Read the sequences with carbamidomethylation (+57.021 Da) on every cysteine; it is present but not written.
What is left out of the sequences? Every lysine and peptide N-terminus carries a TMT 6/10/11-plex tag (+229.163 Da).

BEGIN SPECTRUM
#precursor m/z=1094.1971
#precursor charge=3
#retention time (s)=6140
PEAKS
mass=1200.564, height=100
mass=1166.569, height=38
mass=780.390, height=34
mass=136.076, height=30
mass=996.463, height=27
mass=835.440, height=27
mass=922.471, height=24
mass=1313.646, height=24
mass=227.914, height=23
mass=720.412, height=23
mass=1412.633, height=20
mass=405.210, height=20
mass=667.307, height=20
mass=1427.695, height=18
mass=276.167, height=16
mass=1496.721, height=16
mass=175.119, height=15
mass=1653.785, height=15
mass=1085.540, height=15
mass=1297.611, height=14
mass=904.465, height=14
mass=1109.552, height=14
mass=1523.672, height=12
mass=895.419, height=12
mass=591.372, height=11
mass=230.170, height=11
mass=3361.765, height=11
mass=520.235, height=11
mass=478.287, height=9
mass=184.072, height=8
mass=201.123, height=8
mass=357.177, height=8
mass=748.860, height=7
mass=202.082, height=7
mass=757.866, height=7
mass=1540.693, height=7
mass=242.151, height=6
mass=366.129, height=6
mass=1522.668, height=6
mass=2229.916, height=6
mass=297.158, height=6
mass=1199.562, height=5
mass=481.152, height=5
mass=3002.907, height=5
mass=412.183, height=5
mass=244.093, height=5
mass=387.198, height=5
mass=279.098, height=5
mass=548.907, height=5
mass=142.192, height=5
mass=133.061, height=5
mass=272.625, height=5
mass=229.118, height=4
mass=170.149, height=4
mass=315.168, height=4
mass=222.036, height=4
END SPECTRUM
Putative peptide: FTLEDSYDLNSILQDMGITDIFDETR
Confidence: 0.99
Chemical formula: C141[13C]4H223N32[15N]O51S | Theoretical neutral mass: 3279.5696 Da | Precursor mass error: -0.0 ppm | Explained intensity: 87% | Bond coverage: 23 of 25 | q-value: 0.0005 | Protein: Serpin B12 (SERPINB12, Q96P63) | Location: 302-327
Ion assignments:
immonium Y	136.076
y1+	175.119
int(NS-H2O)	184.072
int(SI)	201.123
int(NS)	202.082
int(DL)	229.118
intact tag	230.170
int(LQ)	242.151
int(QD)	244.093
y2+	276.167
int(YD)	279.098
int(LNS-H2O)	297.158
int(LNS)	315.168
int(LQD)	357.177
int(DSY)	366.129
y3-H2O+	387.198
y3+	405.210
b2+	478.287
y4+	520.235
b3+	591.372
y5+	667.307
b4+	720.412
y6+	780.390
b5+	835.440
y7+	895.419
b6-H2O+	904.465
b6+	922.471
y8+	996.463
b7+	1085.540
y9+	1109.552
y10+	1166.569
b8+	1200.564
y11+	1297.611
b9+	1313.646
y12+	1412.633
b10+	1427.695
b11-H2O+	1496.721
y13-H2O+	1522.668
y13-NH3+	1523.672
y13+	1540.693
y14+	1653.785

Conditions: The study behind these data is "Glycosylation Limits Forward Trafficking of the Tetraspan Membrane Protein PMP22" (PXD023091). The biological source of the sample is Homo sapiens. The study asks how N-glycosylation and ER quality control factors limit plasma membrane trafficking of PMP22 and its Charcot-Marie-Tooth disease variants. Myc-tagged wild type, glycosylation-deficient N41Q and unstable L16P PMP22 were expressed in HEK293 cells and co-immunoprecipitated with anti-myc beads; interacting proteins were quantified by TMT 6-plex against mock (untagged) controls. HEK293 cells transfected with myc-PMP22 variants; anti-myc co-IP from CHAPS lysates, chloroform/methanol precipitation, trypsin digestion, TMT 6-plex labelling; MudPIT LC-MS/MS on Q Exactive HF or Exploris 480, DDA HCD. Proteins were proteolysed with trypsin. How were the ions fragmented? By HCD.